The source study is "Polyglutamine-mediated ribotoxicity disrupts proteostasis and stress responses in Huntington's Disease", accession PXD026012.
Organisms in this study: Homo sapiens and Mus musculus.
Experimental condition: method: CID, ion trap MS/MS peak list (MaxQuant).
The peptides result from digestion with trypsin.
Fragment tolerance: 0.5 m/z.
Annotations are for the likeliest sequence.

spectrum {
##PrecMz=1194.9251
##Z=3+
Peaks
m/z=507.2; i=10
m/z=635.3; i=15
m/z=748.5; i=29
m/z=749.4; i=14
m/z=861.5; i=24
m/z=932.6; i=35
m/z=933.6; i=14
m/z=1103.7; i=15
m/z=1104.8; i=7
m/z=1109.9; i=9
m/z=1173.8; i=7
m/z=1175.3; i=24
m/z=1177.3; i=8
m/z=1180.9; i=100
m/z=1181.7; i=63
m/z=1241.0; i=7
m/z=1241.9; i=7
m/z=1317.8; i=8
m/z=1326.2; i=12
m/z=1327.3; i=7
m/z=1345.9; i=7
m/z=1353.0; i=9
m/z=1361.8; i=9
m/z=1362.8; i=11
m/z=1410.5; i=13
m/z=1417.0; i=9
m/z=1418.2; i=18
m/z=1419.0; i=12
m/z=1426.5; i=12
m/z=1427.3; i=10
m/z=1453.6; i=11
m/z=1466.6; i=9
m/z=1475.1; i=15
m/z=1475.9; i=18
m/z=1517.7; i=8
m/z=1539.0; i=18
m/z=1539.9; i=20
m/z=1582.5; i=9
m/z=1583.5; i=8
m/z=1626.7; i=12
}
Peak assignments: 932.6 y9 | 748.5 y7 | 1175.3 b21-H2O++ | 861.5 y8 | 1418.2 b25++ | 1539.0 b27++ | 1103.7 y10 | 1475.1 b26++ | 635.3 y6 | 933.6 y9 13C | 749.4 y7 13C | 1426.5 y25++ | 1326.2 b23++ | 507.2 y5 | 1361.8 b24++ | 1582.5 b28++ | 1104.8 y10 13C | 1241.0 b22++ | 1345.9 y12
Leading candidate: ITSGPFEPDLYKSEMEVQDAELK(+43.01)ALLQSSASR
Conf.: 0.40
Could also be: something else, 0.60